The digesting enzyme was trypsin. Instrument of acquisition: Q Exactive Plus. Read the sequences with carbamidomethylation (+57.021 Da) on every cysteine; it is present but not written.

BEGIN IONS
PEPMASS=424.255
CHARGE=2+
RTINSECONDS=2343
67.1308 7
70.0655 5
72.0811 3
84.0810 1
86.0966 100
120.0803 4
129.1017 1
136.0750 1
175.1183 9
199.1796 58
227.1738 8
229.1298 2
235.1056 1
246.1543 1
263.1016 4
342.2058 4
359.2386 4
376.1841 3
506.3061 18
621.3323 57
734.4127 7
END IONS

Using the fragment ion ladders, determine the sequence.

Converting the precursor at m/z 424.255 (2+) to neutral mass gives 846.495 Da.

The y ions, taken from the C-terminus, build up from water plus a proton (19.018):
y1 175.1183: +156.1005 = R
y2 246.1543: +71.0360 = A
y3 359.2386: +113.0843 = L/I
y4 506.3061: +147.0675 = F
y5 621.3323: +115.0262 = D
y6 734.4127: +113.0804 = L/I
Step from the final y ion to the whole peptide (MH+): 113.09 = L/I

The spectrum matches LIDFLAR, whose calculated mass is 846.496 Da. Note that the steps do not separate L from I.

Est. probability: 99%
Fragment ions: {"immonium L/I": 86.0966, "immonium F": 120.0803, "y1+": 175.1183, "a2+": 199.1796, "b2+": 227.1738, "y2-NH3+": 229.1298, "internal DF-CO": 235.1056, "y2+": 246.1543, "internal DF": 263.1016, "y3+": 359.2386, "internal IDF": 376.1841, "y4+": 506.3061, "y5+": 621.3323, "y6+": 734.4127}